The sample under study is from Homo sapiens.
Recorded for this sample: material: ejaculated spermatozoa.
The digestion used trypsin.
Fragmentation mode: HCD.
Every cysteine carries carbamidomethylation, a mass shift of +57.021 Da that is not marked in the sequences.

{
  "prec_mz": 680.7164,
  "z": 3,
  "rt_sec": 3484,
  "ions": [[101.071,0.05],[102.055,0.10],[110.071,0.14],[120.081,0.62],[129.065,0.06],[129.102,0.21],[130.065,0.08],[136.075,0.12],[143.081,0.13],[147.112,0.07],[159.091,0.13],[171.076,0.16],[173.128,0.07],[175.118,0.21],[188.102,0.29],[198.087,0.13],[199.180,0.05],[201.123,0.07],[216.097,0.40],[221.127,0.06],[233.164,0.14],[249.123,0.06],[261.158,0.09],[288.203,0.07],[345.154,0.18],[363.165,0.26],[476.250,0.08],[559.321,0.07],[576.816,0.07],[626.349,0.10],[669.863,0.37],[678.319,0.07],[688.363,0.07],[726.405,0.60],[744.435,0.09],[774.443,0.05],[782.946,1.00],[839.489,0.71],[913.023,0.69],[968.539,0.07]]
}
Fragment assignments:
175.118  y1
288.203  y2
744.435  y7
576.816  y10++
626.349  y11++
669.863  y12++
726.405  y13++
782.946  y14++
839.489  y15++
913.023  y16++
216.097  b2
363.165  b3
476.250  b4
198.087  b2-H2O
345.154  b3-H2O
188.102  a2
173.128  int(LS-CO)
201.123  int(LS)
221.127  int(TF-CO)
233.164  int(FI-CO)
249.123  int(TF)
261.158  int(FI)
101.071  immonium Q
110.071  immonium H
120.081  immonium F
Plausible peptides: {"NTFIILSVHRDATGQVLR": "near certain"}
Calculated monoisotopic mass: 2039.1276 Da; Order not fixed by the main ion series: N1-T2, H9-D11, A12-V16